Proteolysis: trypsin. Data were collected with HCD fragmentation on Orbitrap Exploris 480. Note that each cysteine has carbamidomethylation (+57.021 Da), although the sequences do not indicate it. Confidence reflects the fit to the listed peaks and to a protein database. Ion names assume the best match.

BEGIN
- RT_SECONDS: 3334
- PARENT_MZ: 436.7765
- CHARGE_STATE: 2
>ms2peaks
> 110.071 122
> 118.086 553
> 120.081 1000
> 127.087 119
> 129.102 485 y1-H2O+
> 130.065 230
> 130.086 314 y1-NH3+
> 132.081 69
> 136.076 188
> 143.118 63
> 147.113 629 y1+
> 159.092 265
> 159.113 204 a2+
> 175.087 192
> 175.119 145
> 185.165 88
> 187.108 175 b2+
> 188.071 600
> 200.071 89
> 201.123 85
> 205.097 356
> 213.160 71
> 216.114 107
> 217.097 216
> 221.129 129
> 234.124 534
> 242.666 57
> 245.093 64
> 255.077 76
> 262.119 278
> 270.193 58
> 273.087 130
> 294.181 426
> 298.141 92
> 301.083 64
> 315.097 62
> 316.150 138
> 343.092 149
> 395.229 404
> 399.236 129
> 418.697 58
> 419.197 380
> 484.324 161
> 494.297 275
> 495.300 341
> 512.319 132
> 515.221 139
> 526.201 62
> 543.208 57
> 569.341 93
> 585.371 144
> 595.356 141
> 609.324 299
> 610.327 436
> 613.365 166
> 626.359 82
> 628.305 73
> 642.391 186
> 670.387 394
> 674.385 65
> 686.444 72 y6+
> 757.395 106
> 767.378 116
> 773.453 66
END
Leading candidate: SVVLLVDK (confidence 0.70)
Neutral mass: 871.538 Da